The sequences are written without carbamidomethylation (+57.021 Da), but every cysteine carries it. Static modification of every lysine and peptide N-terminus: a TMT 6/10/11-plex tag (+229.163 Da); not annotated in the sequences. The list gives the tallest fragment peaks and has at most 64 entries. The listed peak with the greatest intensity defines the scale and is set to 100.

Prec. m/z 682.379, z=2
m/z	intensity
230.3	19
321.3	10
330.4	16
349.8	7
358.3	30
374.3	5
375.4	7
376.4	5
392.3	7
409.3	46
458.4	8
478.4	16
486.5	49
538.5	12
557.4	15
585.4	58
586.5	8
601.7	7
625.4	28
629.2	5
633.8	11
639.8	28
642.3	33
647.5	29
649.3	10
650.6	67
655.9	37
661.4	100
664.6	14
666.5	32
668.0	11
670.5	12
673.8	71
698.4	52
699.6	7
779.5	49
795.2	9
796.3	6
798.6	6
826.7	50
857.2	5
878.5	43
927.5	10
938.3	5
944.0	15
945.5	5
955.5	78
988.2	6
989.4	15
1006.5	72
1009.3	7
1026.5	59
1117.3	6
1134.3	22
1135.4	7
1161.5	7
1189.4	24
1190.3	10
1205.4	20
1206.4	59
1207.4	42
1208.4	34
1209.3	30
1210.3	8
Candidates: {"QQVLQEAYR": 0.99}
PTMs: only the fixed ones
Monoisotopic mass: 1362.7459 Da
Bond coverage: 7 of 8
Protein: Arsenite methyltransferase (AS3MT, Q9HBK9)
Location: 165-173
Stretches of unproven order: Y8-R9
Peak annotations:
| m/z | ion |
|---|---|
| 409.3 | y3 |
| 538.5 | y4 |
| 666.5 | y5 |
| 779.5 | y6 |
| 878.5 | y7 |
| 1006.5 | y8 |
| 358.3 | b1 |
| 486.5 | b2 |
| 585.4 | b3 |
| 698.4 | b4 |
| 826.7 | b5 |
| 955.5 | b6 |
| 1026.5 | b7 |
| 321.3 | y2-NH3 |
| 392.3 | y3-NH3 |
| 649.3 | y5-NH3 |
| 330.4 | a1 |
| 458.4 | a2 |
| 557.4 | a3 |
| 670.5 | a4 |
| 798.6 | a5 |
| 673.8 | parent-H2O^2+ |
| 586.5 | b3 13C |
| 699.6 | b4 13C |

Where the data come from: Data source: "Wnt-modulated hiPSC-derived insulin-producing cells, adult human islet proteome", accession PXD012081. The sample was obtained from Homo sapiens. Conditions of this sample: run type: fraction series; material: hiPSC-derived pancreatic endocrine cells and adult pancreatic islets (mixed in TMT pool); extract: basic pH reversed-phase peptide fraction. The proteins had been digested by trypsin. Mass spectrometer Orbitrap Fusion, fragmentation CID. Fragment masses are of low resolution, good to about 0.5 m/z.